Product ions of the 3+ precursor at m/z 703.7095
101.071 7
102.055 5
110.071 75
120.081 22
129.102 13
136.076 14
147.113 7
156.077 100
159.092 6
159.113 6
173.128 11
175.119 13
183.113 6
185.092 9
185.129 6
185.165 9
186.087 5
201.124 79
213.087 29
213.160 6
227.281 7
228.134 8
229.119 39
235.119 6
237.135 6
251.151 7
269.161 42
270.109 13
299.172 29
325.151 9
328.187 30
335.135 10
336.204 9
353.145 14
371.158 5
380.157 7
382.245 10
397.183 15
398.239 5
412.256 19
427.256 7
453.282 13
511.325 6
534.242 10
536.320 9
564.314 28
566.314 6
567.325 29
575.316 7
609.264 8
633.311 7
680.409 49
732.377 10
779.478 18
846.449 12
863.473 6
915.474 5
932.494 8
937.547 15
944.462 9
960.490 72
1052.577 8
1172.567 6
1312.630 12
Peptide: DLVVHPGAGNPDGTVLNALLH (0.99)
Monoisotopic mass: 2108.1015 Da; Precursor error: +2.5 ppm; Bonds covered: 15 of 20; Residues whose order the peaks leave open: D1-L2, P6-G9, G13-T14
Marked peaks: 110.071 [H immonium], 156.077 [y1], 185.092 [internal-PD-28], 185.129 [internal-AL], 185.165 [internal-LV-28], 186.087 [internal-NA], 201.124 [a2], 213.087 [internal-PD], 213.160 [internal-LV], 228.134 [internal-LN], 229.119 [b2], 235.119 [internal-HP], 237.135 [internal-VH], 251.151 [y2-18], 269.161 [y2], 270.109 [internal-PDG], 299.172 [internal-LNA], 328.187 [b3], 336.204 [internal-VVH], 371.158 [internal-PDGT], 382.245 [y3], 397.183 [internal-PGAGN], 398.239 [internal-VLNA], 412.256 [internal-LNAL], 427.256 [b4], 453.282 [y4], 536.320 [a5], 564.314 [b5], 566.314 [y11-18^2], 567.325 [y5], 575.316 [y11^2], 680.409 [y6], 779.478 [y7], 846.449 [b9], 932.494 [y19-17^2], 937.547 [y9], 960.490 [b10], 1052.577 [y10], 1172.567 [b12], 1312.630 [b14-18]

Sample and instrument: Digest: trypsin. Spectra were acquired by HCD fragmentation.